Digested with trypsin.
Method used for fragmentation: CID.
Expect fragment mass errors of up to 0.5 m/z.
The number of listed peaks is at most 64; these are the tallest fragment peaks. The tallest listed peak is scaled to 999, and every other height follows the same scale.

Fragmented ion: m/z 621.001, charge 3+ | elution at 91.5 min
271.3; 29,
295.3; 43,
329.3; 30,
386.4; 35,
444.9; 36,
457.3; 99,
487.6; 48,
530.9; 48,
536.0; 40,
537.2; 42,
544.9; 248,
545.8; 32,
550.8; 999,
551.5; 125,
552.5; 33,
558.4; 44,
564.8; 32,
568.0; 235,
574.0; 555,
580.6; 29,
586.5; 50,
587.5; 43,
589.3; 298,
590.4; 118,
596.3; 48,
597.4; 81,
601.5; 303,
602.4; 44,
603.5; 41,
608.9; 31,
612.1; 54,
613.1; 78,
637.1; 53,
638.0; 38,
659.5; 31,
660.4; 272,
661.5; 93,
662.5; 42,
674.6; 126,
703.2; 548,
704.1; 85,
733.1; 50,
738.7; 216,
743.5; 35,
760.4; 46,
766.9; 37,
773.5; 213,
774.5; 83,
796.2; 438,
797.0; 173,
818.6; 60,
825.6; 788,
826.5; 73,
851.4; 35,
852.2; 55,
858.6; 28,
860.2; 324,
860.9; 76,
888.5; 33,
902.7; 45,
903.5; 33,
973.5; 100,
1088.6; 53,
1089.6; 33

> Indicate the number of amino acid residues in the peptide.
18 residues long.

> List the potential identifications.
AAQDAGVFKAEIAPITMK 0.99

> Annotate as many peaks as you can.
y(5) at 589.3, y(6) +A at 660.4, y(7) +I at 773.5, y(8) +E at 902.7, y(9) +A at 973.5, y(12)^2 +VFK at 674.6, y(13)^2 +G at 703.2, y(14)^2 +A at 738.7, y(15)^2 +D at 796.2, y(16)^2 +Q at 860.2, y(16)^3 at 574.0, y(17)^3 +A at 597.4, b(3) +AAQ at 271.3, b(5) +DA at 457.3, b(8) +GVF at 760.4, b(9) +K at 888.5, b(9)^2 at 444.9, b(11) +AE at 1088.6, b(11)^2 at 544.9, b(12)^2 +I at 601.5, b(13)^2 +A at 637.1, b(7)-17 at 596.3, y(5) isotope at 590.4, y(6) isotope at 661.5, y(7) isotope at 774.5, y(8) isotope at 903.5, b(11) isotope at 1089.6

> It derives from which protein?
3-ketoacyl-CoA thiolase, mitochondrial (A0A8W8N8B2), residues 196 to 213; number of other genes with the same peptide: 2.